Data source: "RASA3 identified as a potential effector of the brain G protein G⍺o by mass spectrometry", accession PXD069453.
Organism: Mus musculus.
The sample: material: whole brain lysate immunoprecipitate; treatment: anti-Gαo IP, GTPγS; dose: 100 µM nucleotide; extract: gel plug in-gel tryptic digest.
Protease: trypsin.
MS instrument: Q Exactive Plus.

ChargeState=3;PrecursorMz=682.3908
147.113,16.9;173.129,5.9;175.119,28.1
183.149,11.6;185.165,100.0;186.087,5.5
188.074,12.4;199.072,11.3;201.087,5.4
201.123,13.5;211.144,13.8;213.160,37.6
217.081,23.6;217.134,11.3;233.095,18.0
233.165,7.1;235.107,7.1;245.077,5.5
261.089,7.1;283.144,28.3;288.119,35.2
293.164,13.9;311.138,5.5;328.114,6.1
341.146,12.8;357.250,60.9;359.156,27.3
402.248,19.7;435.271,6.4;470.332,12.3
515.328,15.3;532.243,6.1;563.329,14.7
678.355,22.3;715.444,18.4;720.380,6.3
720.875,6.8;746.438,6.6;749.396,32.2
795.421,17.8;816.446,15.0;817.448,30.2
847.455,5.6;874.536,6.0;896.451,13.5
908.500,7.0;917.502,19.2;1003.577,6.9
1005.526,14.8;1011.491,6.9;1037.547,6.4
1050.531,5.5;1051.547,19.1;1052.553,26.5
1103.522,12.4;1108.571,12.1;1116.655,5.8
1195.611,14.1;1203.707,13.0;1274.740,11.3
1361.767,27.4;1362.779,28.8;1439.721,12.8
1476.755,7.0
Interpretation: VLSEAAISASLEKFEIPLK
Confidence: 99%
Could also be: -
PTMs: none
Elemental formula: C94H157N21O29
Calculated mass: 2044.1456 Da
Cleavages seen: 11 of 18
From protein: Fatty acid CoA ligase Acsl3 (Acsl3, Q9CZW4)
Protein's organism: Mus musculus
Residues whose order the peaks leave open: V1-L2, S3-I7, F14-E15, P17-L18
Annotated peaks:
  147.113 y1
  185.165 a2
  213.160 b2
  288.119 int. SEA
  357.250 y3
  359.156 int. SEAA
  470.332 y4
  746.438 y6
  874.536 y7
  908.500 y17-NH3++
  1003.577 y8
  1116.655 y9
  1203.707 y10
  1274.740 y11
  1361.767 y12
  1362.779 y12 isotope